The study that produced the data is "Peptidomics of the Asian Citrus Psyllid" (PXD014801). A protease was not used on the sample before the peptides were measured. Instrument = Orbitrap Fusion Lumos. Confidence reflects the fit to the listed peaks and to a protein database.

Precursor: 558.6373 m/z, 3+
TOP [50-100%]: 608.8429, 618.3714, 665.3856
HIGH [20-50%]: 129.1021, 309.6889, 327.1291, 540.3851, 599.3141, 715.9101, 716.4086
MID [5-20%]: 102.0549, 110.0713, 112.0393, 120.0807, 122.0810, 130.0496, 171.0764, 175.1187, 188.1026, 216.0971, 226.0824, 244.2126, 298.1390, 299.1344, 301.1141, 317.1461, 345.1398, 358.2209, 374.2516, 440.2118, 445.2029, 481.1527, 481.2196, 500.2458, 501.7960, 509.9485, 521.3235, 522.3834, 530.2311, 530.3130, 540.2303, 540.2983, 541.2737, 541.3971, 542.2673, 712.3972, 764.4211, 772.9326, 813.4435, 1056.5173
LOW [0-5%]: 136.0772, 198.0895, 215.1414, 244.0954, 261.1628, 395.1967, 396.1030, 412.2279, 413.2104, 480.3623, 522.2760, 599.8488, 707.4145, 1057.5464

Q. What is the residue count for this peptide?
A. 14 residues in total.

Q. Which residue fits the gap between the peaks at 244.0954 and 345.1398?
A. gap=101.0444; residue=threonine (T); residue mass=101.0477

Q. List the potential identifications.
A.
- [+42.0106]-SNTIVDRIDPFAKR - 0.99

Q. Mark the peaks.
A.
  102.0549 a1
  120.0807 Imm-F
  130.0496 b1
  175.1187 y1
  216.0971 a2
  226.0824 b2-H2O
  244.0954 b2
  261.1628 y4^2+
  309.6889 y5^2+
  317.1461 a3
  327.1291 b3-H2O
  345.1398 b3
  374.2516 y3
  440.2118 b4-H2O
  500.2458 int DRID
  501.7960 y8^2+
  521.3235 y4
  608.8429 y10^2+
  618.3714 y5
  665.3856 y11^2+
  715.9101 y12^2+
  716.4086 y12^2+ iso1
  764.4211 y13-NH3^2+
  772.9326 y13^2+